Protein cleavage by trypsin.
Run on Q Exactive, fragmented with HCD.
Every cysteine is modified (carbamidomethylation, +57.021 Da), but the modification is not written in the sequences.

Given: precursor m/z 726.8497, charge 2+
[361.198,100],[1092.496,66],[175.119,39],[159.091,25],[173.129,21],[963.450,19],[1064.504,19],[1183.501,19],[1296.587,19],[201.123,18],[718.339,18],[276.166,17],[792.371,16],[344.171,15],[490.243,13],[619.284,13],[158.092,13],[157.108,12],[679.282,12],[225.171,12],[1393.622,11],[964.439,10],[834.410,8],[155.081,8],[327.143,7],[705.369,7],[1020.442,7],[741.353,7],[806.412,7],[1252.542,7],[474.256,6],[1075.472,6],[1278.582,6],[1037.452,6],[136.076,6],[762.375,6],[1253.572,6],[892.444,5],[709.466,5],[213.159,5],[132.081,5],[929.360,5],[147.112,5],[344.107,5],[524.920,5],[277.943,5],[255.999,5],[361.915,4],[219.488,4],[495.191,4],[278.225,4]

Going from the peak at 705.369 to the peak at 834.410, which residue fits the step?
Gap 129.041: glutamate (E), residue mass 129.043.

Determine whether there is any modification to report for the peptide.
None to report.

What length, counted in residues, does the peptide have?
11 residues.

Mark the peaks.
{"imm Y": 136.08, "y1-H2O": 157.11, "y1-NH3": 158.09, "imm W": 159.09, "y1": 175.12, "y2-NH3": 344.17, "y2": 361.20, "y3": 490.24, "y4": 619.28, "b6": 705.37, "prec-NH3^2": 718.34, "a7": 806.41, "b7": 834.41, "b8": 963.45, "y8": 1020.44, "a9": 1064.50, "b9-NH3": 1075.47, "b9": 1092.50, "y9": 1183.50, "b10": 1278.58, "y10": 1296.59}

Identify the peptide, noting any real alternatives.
{"RLYGTNEEEWR": 0.99}

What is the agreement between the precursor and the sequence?
Calculated m/z 726.8469 implies an error of +3.8 ppm.